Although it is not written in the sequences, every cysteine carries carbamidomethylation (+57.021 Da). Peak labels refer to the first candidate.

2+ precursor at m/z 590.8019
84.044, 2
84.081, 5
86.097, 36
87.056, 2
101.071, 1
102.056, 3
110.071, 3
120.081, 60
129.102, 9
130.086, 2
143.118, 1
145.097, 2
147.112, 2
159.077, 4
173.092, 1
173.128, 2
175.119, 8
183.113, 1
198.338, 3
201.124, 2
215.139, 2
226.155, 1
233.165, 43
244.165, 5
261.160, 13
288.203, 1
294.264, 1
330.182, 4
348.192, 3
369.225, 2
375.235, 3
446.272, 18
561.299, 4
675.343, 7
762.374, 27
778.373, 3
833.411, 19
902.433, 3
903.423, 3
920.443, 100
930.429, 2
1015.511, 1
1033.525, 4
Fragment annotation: 175.119 -> y1 +R; 288.203 -> y2 +I; 375.235 -> y3 +S; 446.272 -> y4 +A; 561.299 -> y5 +D; 675.343 -> y6 +N; 762.374 -> y7 +S; 833.411 -> y8 +A; 920.443 -> y9 +S; 1033.525 -> y10 +L; 261.160 -> b2 +FL; 348.192 -> b3 +S; 902.433 -> y9-H2O; 903.423 -> y9-NH3; 1015.511 -> y10-H2O; 330.182 -> b3-H2O; 233.165 -> a2; 159.077 -> internal-SA; 173.128 -> internal-LS-CO; 183.113 -> internal-LS-H2O; 201.124 -> internal-LS; 86.097 -> imm(L/I); 87.056 -> imm(N); 120.081 -> imm(F)
Shortlist: {"FLSASNDASIR": "99%"}
Chemical formula: C50H81N15O18
Error: +0.7 ppm
Share of listed intensity explained: 88%
Precursor neutral mass: 1179.589 Da

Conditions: The analysed material came from Schistosoma mansoni. The sample: material: esophageal fragment; time: adult, 45 days after mouse infection. The digest was prepared with trypsin.